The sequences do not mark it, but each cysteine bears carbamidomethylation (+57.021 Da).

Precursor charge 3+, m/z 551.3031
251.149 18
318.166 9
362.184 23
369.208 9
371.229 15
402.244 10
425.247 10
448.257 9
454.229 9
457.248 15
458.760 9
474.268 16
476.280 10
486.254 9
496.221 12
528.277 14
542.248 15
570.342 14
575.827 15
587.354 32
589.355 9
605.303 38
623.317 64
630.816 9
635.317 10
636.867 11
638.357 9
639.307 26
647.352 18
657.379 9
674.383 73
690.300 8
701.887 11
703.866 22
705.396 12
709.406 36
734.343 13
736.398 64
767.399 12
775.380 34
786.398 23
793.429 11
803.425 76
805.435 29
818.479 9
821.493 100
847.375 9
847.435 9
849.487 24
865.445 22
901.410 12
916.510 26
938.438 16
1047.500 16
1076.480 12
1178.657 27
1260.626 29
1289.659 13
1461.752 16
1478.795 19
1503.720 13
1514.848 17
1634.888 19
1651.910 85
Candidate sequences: {"HLEKDLLESLNNVK": 0.99}
Elemental formula: C72H122N20O24
Calculated monoisotopic mass: 1650.8941 Da
Precursor error: -4.0 ppm
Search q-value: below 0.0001
Observed mass: 1650.887 Da
Order taken from the database: K4-D5, V13-K14
Assigned peaks: 251.149 is b2; 362.184 is b3-H2O; 371.229 is internal LEK; 425.247 is b7^2; 457.248 is y4-NH3; 458.760 is y8^2; 474.268 is y4; 486.254 is internal LEKD; 587.354 is y5; 605.303 is b5-H2O; 623.317 is b5; 636.867 is y11^2; 674.383 is y6; 703.866 is b12^2; 736.398 is b6; 786.398 is y7-NH3; 803.425 is y7; 821.493 is a7; 849.487 is b7; 916.510 is y8; 1178.657 is b10; 1514.848 is y13; 1651.910 is p

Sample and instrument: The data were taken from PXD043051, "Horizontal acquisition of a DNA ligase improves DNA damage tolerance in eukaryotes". The origin of the sample is Adineta vaga. The sample: material: whole animal soluble protein extract. Proteolysis: trypsin. The mass spectrometer used for acquisition was timsTOF Pro.